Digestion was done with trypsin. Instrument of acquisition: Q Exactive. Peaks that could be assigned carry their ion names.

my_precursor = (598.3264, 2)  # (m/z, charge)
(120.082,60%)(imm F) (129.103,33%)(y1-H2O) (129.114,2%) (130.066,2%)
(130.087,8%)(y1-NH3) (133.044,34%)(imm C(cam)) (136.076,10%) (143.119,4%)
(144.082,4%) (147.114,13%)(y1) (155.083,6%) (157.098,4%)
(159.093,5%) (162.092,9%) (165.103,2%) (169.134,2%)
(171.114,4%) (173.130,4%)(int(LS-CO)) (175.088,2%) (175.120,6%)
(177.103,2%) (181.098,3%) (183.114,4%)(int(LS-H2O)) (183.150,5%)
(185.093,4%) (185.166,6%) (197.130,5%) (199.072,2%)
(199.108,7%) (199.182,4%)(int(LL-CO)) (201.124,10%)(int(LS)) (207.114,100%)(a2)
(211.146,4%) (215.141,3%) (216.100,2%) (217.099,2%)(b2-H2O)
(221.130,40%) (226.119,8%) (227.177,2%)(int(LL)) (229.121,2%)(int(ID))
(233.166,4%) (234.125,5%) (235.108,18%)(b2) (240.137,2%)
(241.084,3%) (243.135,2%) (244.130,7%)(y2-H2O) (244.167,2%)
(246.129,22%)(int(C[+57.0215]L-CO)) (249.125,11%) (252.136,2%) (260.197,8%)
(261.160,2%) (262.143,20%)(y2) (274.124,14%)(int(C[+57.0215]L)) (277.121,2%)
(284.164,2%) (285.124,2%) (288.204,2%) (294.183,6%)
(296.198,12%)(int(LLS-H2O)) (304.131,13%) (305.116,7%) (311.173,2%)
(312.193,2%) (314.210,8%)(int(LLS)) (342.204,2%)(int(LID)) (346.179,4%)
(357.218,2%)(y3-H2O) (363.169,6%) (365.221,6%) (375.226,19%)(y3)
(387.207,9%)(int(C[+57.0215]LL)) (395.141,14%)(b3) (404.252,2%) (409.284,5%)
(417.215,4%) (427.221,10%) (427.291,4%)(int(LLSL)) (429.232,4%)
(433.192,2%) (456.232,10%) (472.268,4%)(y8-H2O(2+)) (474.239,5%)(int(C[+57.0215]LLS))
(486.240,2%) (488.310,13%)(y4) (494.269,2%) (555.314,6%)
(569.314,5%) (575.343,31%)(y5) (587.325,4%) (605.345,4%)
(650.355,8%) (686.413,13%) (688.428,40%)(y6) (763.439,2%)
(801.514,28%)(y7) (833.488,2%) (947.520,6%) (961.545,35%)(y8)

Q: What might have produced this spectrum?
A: SFC[+57.0215]LLSLIDK (0.99)